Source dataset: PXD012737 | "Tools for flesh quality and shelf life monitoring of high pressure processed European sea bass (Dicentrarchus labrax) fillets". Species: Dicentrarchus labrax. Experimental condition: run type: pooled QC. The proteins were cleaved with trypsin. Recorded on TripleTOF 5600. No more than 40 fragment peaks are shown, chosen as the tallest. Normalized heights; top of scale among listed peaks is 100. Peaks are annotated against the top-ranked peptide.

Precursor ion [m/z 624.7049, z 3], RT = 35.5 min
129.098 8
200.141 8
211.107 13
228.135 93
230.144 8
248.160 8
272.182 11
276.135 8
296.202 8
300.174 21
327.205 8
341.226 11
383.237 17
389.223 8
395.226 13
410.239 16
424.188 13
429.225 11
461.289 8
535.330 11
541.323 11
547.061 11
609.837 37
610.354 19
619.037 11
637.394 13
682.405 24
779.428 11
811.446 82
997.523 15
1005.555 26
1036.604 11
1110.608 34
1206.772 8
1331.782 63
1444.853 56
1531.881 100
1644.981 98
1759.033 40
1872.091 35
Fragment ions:
- y2, 248.16
- y3, 395.23
- y9, 1005.56
- y11++, 609.84
- y12, 1331.78
- y13, 1444.85
- y14, 1531.88
- y15, 1644.98
- y16, 1759.03
- b2, 228.14
- b2-NH3, 211.11
- b4-H2O, 410.24
- b6-NH3, 637.39
- a2, 200.14
- p-NH3+++, 619.04
- p, 1872.09
Sequence: INLSLLGRPELGITFTK [0.99]
Theoretical neutral mass: 1871.0880 Da | Intensity explained: 63% | Organism: Dicentrarchus labrax